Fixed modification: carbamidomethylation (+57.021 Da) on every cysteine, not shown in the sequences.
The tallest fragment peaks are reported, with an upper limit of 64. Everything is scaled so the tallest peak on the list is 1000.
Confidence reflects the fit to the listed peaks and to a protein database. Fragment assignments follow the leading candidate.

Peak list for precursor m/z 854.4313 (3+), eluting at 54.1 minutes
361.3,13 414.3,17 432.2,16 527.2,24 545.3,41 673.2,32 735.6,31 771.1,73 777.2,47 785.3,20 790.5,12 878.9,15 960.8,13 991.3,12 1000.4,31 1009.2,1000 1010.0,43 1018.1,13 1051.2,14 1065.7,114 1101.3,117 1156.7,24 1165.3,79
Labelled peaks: y13(2+) 735.6 | y14(2+) 785.3 | y18(2+) 1009.2 | y18(3+) 673.2 | y19(2+) 1065.7 | y20(2+) 1101.3 | y21(2+) 1165.3 | b3 361.3 | b4 432.2 | b5 545.3 | b5-H2O 527.2
Matches: {"TMQALPYSTVGN[Ammonia-loss]SNNYLHLSVLR": 0.10, "TMQALPYSTVGNSN[Ammonia-loss]NYLHLSVLR": 0.10, "TMQALPYSTVGNSNN[Ammonia-loss]YLHLSVLR": 0.10}
Positional isomers that this scan does not fully resolve.

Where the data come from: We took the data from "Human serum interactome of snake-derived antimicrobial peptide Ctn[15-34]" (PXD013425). The sample analysed here came from Homo sapiens. The study identifies human serum proteins that bind the snake-derived antimicrobial peptide Ctn[15-34], to understand its serum stability. Serum proteins were captured by affinity purification using a biotinylated Ahx-Ctn[15-34] bait, compared with control pull-downs, in triplicate. Enzyme used for proteolysis: trypsin. The peptide ions were fragmented by CID; the mass spectrometer was LTQ Orbitrap Velos. Fragment m/z values are accurate only to about 0.5.